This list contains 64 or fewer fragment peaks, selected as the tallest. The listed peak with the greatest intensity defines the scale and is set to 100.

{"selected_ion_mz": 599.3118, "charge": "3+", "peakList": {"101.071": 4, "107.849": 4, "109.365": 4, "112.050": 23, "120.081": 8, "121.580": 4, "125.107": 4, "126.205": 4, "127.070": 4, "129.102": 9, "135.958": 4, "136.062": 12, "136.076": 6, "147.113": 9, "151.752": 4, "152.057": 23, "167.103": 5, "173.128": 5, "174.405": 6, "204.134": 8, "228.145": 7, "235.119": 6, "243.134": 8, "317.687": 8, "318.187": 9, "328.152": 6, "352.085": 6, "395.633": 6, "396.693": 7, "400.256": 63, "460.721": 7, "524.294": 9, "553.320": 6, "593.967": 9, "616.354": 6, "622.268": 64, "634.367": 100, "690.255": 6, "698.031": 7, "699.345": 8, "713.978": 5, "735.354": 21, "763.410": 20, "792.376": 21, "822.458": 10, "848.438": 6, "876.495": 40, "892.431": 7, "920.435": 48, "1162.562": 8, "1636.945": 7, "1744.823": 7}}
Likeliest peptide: RAS(ph)LNLGQLEPHPVGK
P(correct): 0.99
Formula: C75H127N24O25P
Monoisotopic mass: 1794.9142 Da
Precursor error: -0.3 ppm
Matched intensity: 68%
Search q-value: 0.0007
Organism: Exaiptasia diaphana
Peak assignments:
147.113 → y1
204.134 → y2
400.256 → y4
634.367 → y6
317.687 → y6++
763.410 → y7
876.495 → y8
228.145 → b2
622.268 → b5
735.354 → b6
792.376 → b7
396.693 → b7++
920.435 → b8
460.721 → b8++
1162.562 → b10
129.102 → y1-H2O
524.294 → b5-H3PO4
822.458 → b8-H3PO4
235.119 → int PH
243.134 → int LE
101.071 → immonium Q

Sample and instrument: This one is from Exaiptasia diaphana. Sample conditions: material: whole anemones; extract: TiO2 phosphopeptide enrichment after high pH fractionation. Protein digestion was performed with trypsin. Note that fragments of known charge are reported as if singly charged.